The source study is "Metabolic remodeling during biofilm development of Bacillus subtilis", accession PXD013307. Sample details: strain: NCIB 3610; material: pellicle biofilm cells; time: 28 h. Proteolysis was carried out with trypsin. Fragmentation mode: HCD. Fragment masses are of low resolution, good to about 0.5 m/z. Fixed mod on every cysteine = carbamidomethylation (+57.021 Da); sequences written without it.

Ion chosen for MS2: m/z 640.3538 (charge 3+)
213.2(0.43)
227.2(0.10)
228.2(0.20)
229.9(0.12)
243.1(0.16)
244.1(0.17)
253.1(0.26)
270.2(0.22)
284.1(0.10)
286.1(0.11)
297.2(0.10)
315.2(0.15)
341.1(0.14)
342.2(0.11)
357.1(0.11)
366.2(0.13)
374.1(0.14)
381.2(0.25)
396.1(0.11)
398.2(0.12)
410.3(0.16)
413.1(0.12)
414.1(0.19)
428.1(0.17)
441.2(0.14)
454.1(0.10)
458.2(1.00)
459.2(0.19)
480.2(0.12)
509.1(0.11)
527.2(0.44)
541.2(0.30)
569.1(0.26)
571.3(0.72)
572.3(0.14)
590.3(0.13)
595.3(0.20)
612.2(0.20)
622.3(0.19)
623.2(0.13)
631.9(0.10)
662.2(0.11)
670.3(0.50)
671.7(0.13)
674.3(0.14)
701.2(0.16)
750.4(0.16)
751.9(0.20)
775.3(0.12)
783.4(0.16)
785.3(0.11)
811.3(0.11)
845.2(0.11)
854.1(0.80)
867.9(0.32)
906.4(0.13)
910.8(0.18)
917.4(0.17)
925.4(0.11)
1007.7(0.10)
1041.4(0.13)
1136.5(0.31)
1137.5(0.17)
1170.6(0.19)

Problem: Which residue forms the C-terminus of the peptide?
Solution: R, that is, arginine.

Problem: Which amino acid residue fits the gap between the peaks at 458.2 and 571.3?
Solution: Observed difference: 113.1. Matching residue: leucine or isoleucine (L/I). Residue mass: 113.1.

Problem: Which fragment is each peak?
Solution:
- y3, 458.2
- y4, 571.3
- y4^2+, 286.1
- y5, 670.3
- y6, 783.4
- y9, 1170.6
- y12^2+, 751.9
- y14^2+, 854.1
- b2, 213.2
- b3, 270.2
- b10, 1136.5
- y3 iso1, 459.2
- y4 iso1, 572.3
- b10 iso1, 1137.5

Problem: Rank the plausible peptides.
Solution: VLGFFGKEEELVIPWR, 0.99

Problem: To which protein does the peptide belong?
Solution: Probable sporulation protein YlmC (ylmC, O31725), residues 47 to 62.

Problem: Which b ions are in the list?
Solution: b2, b3 and b10.

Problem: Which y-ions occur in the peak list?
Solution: y3, y4, y5, y6, y9, y12 and y14.

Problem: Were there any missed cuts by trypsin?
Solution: After K7; 1 in total.